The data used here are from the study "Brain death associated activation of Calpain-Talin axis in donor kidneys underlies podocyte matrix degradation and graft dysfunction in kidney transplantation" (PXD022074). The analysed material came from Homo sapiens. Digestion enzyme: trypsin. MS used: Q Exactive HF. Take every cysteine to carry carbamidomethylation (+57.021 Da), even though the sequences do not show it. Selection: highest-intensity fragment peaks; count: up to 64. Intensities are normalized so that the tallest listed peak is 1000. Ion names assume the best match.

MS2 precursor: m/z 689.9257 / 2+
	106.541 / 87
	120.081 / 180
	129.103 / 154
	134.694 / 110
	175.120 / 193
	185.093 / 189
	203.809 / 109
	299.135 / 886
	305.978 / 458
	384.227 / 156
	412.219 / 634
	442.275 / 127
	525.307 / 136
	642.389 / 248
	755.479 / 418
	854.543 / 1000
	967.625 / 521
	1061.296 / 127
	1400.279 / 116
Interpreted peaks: {"y1": 175.120, "y4": 442.275, "y6": 642.389, "y7": 755.479, "y8": 854.543, "y9": 967.625, "b2": 185.093, "b3": 299.135, "b4": 412.219, "b5": 525.307, "a4": 384.227}
Possible peptides: {"(ac)-AANLIVLSLPVAR": "very likely, 85%"}
PTMs: acetylation on the N-terminus
Molecular formula: C63H111N17O17
Calculated mass: 1377.8344 Da
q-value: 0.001
Neutral mass: 1377.837 Da